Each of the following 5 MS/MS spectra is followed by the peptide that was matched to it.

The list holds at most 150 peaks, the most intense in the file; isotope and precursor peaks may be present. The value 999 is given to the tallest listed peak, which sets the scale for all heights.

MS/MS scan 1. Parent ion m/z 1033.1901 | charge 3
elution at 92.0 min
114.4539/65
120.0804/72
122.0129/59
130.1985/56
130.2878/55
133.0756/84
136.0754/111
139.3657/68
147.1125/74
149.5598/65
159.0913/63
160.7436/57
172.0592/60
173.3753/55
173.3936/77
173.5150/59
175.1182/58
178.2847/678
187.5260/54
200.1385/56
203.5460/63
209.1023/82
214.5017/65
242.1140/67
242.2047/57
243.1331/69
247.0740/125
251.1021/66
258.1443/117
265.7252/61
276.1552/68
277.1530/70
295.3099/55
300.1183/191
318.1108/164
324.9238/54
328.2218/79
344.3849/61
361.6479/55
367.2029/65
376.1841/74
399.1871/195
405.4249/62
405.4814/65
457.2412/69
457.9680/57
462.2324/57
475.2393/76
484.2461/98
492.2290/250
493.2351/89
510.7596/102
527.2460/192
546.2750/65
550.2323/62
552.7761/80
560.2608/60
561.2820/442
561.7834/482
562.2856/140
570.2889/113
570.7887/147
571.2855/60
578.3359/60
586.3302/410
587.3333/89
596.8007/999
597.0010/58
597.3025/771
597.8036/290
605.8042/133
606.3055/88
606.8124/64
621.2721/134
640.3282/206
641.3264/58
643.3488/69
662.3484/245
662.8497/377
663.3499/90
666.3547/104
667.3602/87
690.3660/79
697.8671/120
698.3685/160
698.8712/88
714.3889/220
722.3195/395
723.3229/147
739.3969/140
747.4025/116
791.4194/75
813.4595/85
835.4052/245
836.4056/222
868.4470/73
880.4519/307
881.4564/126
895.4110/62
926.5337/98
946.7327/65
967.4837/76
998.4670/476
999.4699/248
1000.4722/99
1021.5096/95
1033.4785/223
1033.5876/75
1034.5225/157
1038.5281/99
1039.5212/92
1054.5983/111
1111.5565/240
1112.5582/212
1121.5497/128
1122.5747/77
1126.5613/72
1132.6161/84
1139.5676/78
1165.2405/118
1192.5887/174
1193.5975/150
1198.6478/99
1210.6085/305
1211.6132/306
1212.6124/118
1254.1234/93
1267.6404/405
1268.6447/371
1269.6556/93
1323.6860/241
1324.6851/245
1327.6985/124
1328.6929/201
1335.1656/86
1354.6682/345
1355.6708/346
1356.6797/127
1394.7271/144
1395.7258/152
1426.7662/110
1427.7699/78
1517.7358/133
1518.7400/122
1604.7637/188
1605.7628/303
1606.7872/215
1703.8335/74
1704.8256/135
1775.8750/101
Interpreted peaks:
y1 +K	147.11
y2 +E	276.16
y4 +TD	492.23
y5 +E	621.27
y6 +T	722.32
y7 +I	835.41
y8 +Y	998.47
y9 +L	1111.56
y11 +GV	1267.64
y12 +S	1354.67
y13 +Y	1517.74
y14 +S	1604.76
y15 +V	1703.83
b2 +HA	209.10
b8	880.45
b9 +S	967.48
b9^2	484.25
b10 +A	1038.53
b11 +T	1139.57
b11^2	570.29
b12 +A	1210.61
b12^2	605.80
b13 +I	1323.69
b13^2	662.35
b14 +A	1394.73
b14^2	697.87
b15^2 +V	747.40
y2-H2O	258.14
b7-H2O^2	367.20
b9-H2O^2	475.24
b10-H2O^2	510.76
b11-H2O	1121.55
b11-H2O^2	561.28
b12-H2O	1192.59
b12-H2O^2	596.80
int. LE	243.13
int. SY	251.10
int. LY	277.15
imm(Y)	136.08
y4 13C	493.24
b11-H2O^2 13C	561.78
b11-H2O^2 13C2	562.29
b11^2 13C	570.79
b11^2 13C2	571.29
b12-H2O^2 13C	597.30
b12-H2O^2 13C2	597.80
b12^2 13C	606.31
b12^2 13C2	606.81
b13^2 13C	662.85
b13^2 13C2	663.35
b14^2 13C	698.37
b14^2 13C2	698.87
y6 13C	723.32
y7 13C	836.41
b8 13C	881.46
y8 13C	999.47
y8 13C2	1000.47
y9 13C	1112.56
b12-H2O 13C	1193.60
b12 13C	1211.61
b12 13C2	1212.61
y11 13C	1268.64
y11 13C2	1269.66
b13 13C	1324.69
y12 13C	1355.67
y12 13C2	1356.68
b14 13C	1395.73
y13 13C	1518.74
y14 13C	1605.76
y15 13C	1704.83
First choice: HAVQTTLESATAIAVSYSGVLYITETDEK (highly likely, 95%)
Formula: C136H217N33O49
Matched intensity: 63%
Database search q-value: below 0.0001

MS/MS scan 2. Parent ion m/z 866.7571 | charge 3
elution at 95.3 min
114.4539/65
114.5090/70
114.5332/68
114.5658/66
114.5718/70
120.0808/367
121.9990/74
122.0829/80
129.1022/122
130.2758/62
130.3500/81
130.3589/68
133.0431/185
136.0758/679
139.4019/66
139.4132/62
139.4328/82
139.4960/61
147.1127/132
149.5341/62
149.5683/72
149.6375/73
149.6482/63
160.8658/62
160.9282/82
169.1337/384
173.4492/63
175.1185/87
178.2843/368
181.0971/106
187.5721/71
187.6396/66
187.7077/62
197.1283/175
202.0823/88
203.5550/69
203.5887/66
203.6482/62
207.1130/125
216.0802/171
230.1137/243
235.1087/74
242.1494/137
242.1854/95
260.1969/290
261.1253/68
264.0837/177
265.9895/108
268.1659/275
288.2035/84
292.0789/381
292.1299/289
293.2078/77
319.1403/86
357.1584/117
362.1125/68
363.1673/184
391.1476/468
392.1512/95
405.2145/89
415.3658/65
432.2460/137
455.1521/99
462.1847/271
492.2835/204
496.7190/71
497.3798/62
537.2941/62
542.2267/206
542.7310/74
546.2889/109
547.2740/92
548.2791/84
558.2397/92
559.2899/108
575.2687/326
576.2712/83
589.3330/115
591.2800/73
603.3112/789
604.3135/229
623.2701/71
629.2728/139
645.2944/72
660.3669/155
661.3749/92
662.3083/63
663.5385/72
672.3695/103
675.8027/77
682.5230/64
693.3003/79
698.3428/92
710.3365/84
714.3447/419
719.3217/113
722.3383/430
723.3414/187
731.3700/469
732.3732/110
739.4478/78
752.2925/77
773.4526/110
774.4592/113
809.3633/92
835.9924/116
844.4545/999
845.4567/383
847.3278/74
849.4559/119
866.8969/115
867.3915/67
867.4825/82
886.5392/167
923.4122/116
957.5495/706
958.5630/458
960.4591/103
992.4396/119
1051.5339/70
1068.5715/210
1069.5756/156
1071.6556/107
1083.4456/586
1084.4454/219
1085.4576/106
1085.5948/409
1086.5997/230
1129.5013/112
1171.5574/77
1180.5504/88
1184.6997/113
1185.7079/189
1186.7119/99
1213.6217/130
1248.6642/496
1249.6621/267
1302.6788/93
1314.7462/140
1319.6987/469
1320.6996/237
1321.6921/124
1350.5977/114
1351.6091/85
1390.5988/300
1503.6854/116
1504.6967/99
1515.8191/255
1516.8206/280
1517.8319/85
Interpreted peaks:
y1 +K	147.11
y2 +L	260.20
y4 +GD	432.25
y5 +N	546.29
y6 +G	603.31
y7 +Q	731.37
y8 +L	844.45
y10 +QI	1085.59
y11 +Y	1248.66
y12 +A	1319.70
y14 +PV	1515.82
b2 +C(+57.02)M	292.08
b3 +V	391.15
b4 +A	462.18
b5 +L	575.27
b6 +F	722.34
b7 +S	809.36
b8 +N	923.41
b9 +C(+57.02)	1083.45
b12 +PVA	1350.60
y1-H2O	129.10
y2-H2O	242.19
y7-NH3	714.34
y10-NH3	1068.57
y12-NH3	1302.68
a1	133.04
a2	264.08
a5	547.27
int. PV-CO	169.13
int. PV	197.13
int. SN	202.08
int. FS-CO	207.11
int. FS	235.11
int. QI	242.15
int. PVA	268.17
int. YQ	292.13
int. C(+57.02)PV	357.16
int. SNC(+57.02)	362.11
int. AYQ	363.17
int. YQI	405.21
int. PVAYQ	559.29
int. PVAYQI	672.37
imm(F)	120.08
imm(Y)	136.08
b3 13C	392.15
b5 13C	576.27
y6 13C	604.31
b6 13C	723.34
y7 13C	732.37
y8 13C	845.46
y10-NH3 13C	1069.58
b9 13C	1084.45
b9 13C2	1085.46
y10 13C	1086.60
y11 13C	1249.66
y12 13C	1320.70
y12 13C2	1321.69
b12 13C	1351.61
y14 13C	1516.82
y14 13C2	1517.83
First choice: C(+57.02)MVALFSNC(+57.02)PVAYQILQGNGDLK (almost certain, 99%)
Formula: C113H180N30O34S3
Matched intensity: 60%
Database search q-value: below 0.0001

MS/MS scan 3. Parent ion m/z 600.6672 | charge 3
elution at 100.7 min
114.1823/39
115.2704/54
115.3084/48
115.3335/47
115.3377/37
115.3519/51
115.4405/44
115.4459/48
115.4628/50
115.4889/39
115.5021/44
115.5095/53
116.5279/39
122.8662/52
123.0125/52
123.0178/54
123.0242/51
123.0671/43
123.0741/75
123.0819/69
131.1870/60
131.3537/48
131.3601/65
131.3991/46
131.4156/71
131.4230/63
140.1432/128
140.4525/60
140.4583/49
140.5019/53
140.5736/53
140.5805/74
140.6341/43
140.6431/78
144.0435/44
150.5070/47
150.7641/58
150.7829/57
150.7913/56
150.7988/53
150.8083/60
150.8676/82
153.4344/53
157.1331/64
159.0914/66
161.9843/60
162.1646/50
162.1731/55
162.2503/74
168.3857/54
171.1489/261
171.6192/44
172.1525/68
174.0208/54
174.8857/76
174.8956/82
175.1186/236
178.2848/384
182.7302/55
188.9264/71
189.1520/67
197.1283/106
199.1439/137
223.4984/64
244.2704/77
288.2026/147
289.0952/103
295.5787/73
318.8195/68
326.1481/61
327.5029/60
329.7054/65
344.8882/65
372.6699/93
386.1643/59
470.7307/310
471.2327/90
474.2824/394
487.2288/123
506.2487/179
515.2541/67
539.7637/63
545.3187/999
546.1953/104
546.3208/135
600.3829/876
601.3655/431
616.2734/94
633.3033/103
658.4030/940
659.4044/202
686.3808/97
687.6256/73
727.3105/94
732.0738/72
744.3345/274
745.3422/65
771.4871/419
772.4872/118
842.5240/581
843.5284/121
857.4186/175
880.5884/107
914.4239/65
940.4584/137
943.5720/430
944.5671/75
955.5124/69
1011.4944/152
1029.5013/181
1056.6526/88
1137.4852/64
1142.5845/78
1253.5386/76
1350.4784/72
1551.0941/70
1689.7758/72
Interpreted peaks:
y1 +R	175.12
y2 +I	288.20
y3 +W	474.28
y4 +A	545.32
y5 +L	658.40
y5^2	329.71
y6 +L	771.49
y7 +A	842.52
y8 +T	943.57
y9 +L	1056.65
b2 +VV	199.14
b4 +C(+57.02)Q	487.23
b5 +E	616.27
b6 +Q	744.33
b7 +L	857.42
b9 +TA	1029.50
b10 +L	1142.58
b6-NH3	727.31
b8-H2O	940.46
b9-H2O	1011.49
a2	171.15
int. C(+57.02)Q	289.10
int. QEQ	386.16
int. C(+57.02)QEQ	546.20
imm(W)	159.09
a2 13C	172.15
y4 13C	546.32
y5 13C	659.40
b6 13C	745.34
y6 13C	772.49
y7 13C	843.53
y8 13C	944.57
First choice: VVC(+57.02)QEQLTALLAWIR (almost certain, 99%)
Formula: C81H134N22O22S
Matched intensity: 50%
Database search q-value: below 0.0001

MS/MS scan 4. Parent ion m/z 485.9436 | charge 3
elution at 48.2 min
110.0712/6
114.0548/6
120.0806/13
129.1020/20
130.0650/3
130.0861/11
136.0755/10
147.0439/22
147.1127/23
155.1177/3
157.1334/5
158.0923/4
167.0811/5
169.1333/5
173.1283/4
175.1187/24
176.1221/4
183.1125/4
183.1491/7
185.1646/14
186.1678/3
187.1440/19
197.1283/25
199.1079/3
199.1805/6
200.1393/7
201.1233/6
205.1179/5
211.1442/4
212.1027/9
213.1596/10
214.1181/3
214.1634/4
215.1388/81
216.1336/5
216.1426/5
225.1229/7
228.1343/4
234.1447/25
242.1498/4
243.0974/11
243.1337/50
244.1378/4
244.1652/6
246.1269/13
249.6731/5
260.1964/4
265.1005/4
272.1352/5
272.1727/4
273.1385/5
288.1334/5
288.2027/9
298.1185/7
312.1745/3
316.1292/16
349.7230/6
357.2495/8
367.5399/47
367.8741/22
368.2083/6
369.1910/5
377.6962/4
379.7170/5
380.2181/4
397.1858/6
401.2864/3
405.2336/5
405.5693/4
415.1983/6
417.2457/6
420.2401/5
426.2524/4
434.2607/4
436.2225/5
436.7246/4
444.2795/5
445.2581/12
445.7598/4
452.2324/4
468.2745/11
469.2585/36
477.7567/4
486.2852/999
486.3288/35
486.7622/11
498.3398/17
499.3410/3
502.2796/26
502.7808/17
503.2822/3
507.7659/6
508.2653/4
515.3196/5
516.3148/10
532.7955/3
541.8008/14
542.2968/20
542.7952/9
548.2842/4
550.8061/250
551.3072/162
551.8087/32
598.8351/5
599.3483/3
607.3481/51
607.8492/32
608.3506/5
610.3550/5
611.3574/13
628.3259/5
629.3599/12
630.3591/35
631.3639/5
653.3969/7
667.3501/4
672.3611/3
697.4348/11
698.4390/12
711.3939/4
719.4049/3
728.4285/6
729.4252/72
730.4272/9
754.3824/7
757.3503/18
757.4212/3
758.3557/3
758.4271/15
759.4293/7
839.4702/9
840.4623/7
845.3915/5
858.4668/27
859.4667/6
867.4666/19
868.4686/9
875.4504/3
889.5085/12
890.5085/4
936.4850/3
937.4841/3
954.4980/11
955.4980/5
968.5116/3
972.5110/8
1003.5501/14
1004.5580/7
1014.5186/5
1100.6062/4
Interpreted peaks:
y1 +K	147.11
y2 +S	234.14
y4 +SI	434.26
y6 +RE	719.40
y8 +GL	889.51
y8^2	445.26
y9 +N	1003.55
y9^2	502.28
y10 +P	1100.61
y10^2	550.81
y10^3	367.54
y11^2 +L	607.35
y11^3	405.23
b2 +EL	243.13
y1-H2O	129.10
y1-NH3	130.09
y2-H2O	216.13
y10-H2O^2	541.80
y10-NH3^2	542.30
y11-NH3^2	598.84
b2-H2O	225.12
a2	215.14
int. SI-CO	173.13
int. SI-H2O	183.11
int. LP-CO	183.15
int. SI	201.12
int. LP	211.14
int. PN	212.10
int. PNGLRE	667.35
a2 13C	216.14
b2 13C	244.14
y10^3 13C	367.87
y10^3 13C2	368.21
y11^3 13C	405.57
y8^2 13C	445.76
y9^2 13C	502.78
y9^2 13C2	503.28
y10-NH3^2 13C	542.80
y10^2 13C	551.31
y10^2 13C2	551.81
y11^2 13C	607.85
y11^2 13C2	608.35
y8 13C	890.51
y9 13C	1004.56
First choice: ELLPNGLRESISK (almost certain, 99%)
Formula: C63H110N18O21
Matched intensity: 35%
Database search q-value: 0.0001

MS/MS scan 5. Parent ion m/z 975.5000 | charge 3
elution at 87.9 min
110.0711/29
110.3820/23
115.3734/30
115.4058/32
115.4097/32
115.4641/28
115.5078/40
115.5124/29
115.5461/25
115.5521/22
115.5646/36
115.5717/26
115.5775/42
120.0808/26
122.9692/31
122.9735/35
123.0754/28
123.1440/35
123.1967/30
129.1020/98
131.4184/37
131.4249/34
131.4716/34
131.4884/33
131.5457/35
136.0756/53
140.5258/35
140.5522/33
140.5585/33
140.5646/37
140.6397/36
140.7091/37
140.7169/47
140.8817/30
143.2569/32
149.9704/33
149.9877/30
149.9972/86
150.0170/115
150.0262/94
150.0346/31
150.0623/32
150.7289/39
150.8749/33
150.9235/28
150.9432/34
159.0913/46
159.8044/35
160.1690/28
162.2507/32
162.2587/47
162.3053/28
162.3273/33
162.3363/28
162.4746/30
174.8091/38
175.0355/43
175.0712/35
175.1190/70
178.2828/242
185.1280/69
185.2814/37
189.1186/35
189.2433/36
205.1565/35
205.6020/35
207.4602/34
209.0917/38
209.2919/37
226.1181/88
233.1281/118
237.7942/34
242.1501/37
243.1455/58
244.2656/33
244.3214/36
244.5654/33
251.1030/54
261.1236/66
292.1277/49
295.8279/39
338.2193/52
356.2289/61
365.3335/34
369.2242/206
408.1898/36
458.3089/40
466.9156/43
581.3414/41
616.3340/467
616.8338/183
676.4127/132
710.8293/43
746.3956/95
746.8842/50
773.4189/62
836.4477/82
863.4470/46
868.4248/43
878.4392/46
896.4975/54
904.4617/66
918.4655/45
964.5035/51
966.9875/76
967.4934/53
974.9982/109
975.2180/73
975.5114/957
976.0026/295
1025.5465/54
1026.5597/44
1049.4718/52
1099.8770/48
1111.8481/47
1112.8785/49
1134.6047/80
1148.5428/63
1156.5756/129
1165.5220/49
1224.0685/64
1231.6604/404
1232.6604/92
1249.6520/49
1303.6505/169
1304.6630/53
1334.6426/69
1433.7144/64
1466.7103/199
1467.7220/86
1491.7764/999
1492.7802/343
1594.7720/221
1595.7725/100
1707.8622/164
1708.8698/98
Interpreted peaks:
y1 +R	175.12
y3 +PP	369.22
y6 +PPL	676.41
y7 +C(+57.02)	836.45
y8 +Q	964.50
y10 +GL	1134.60
y11 +P	1231.66
y11^2	616.33
y13 +PY	1491.78
y13^2	746.40
b2 +LA	185.13
b8	773.42
b9 +M	904.46
b14	1334.64
b15 +V	1433.71
imm(F)	120.08
imm(Y)	136.08
y11^2 13C	616.83
y11 13C	1232.66
y13 13C	1492.78
First choice: LATPFTAAMSSGQAVPYPGLQC(+57.02)PPLPPR (highly likely, 90%)
Formula: C132H206N34O37S2
Matched intensity: 33%
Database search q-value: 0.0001

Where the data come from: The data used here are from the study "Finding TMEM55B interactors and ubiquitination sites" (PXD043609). Organism(s): Homo sapiens. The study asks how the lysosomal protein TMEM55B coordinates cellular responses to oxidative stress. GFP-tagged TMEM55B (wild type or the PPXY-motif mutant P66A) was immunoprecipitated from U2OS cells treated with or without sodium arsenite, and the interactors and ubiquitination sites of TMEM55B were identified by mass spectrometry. The sample: strain: U2OS; material: cells; genotype: overexpression of TMEM55B-GFP; extract: GFP immunoprecipitation, gel bands. Cleavage enzyme: trypsin. Tandem mass spectra were obtained on Orbitrap Fusion Lumos by means of HCD fragmentation.